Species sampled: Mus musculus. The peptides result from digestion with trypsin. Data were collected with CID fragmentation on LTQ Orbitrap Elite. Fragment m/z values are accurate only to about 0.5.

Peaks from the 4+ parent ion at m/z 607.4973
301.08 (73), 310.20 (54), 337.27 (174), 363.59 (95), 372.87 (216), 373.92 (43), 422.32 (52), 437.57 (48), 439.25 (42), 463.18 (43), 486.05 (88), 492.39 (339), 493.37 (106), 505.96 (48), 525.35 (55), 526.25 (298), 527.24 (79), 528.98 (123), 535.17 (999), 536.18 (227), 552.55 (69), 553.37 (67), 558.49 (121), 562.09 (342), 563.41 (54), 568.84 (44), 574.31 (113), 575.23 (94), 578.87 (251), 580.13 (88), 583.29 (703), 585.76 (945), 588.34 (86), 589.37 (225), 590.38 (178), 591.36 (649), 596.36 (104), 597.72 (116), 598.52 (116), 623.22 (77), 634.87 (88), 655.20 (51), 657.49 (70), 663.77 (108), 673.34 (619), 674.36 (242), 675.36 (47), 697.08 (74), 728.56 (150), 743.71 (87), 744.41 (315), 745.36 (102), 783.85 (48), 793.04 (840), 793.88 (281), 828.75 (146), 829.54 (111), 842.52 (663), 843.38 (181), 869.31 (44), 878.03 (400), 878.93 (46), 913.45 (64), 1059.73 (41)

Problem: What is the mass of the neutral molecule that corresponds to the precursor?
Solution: 2425.960 Da, the result of (m/z minus 1.00728) times 4.

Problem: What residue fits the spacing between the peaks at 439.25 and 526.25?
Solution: Taking the difference yields 87.00, in agreement with serine (S), residue mass 87.03.

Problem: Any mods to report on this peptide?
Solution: Yes. Mods: phosphorylation on S3 and phosphorylation on T9.

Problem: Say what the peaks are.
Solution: {"310.20": "y2", "439.25": "y3", "526.25": "y4", "673.34": "y5", "337.27": "y5++", "744.41": "y6", "372.87": "y6++", "623.22": "b6", "535.17": "b10++", "663.77": "b12++", "793.04": "b14++", "842.52": "b15++", "878.03": "b16++", "1059.73": "b19++", "525.35": "b6-H3PO4", "743.71": "b14-H3PO4++", "783.85": "b14-H2O++", "828.75": "b16-H3PO4++", "486.05": "y12+++ or b10-H3PO4++", "728.56": "y12++ or b13++", "583.29": "prec-H3PO4++++", "527.24": "y4 13C", "674.36": "y5 13C", "745.36": "y6 13C"}

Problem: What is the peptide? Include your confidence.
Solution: DGS[Phospho]PDAPAT[Phospho]PEKEEVAFSEYK
Chance of being right: 0.99